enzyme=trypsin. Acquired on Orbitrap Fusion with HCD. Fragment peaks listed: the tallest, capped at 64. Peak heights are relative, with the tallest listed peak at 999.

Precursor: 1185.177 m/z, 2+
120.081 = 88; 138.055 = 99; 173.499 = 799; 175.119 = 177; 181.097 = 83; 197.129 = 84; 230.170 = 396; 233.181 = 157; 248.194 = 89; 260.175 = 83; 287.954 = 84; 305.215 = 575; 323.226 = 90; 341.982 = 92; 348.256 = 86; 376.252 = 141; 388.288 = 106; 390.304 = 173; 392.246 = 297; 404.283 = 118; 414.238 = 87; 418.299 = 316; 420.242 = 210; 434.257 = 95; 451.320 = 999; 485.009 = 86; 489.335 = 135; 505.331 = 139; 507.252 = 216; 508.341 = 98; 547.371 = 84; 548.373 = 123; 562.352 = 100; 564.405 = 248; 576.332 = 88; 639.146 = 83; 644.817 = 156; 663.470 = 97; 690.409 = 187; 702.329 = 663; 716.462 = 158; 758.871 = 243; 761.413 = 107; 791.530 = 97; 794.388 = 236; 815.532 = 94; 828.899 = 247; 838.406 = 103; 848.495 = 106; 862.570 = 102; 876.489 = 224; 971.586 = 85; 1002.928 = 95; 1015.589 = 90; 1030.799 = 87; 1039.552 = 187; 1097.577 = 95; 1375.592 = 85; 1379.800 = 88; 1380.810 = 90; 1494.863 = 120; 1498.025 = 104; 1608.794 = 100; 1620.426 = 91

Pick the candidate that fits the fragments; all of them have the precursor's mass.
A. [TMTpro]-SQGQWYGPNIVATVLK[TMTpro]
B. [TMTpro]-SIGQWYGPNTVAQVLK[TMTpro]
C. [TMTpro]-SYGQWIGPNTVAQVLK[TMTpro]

Candidate B. Totals of matched b and y ions: 4 for A, 11 for B and 7 for C.

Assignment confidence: 0.99
Ion assignments: y1 at 451.320, intact tag at 305.215, b1 at 392.246, y2 at 564.405, b5 at 876.489, b4 at 690.409, b6 at 1039.552, b2 at 505.331, a5 at 848.495, y5 at 862.570, b3 at 562.352, y3 at 663.470, y4 at 791.530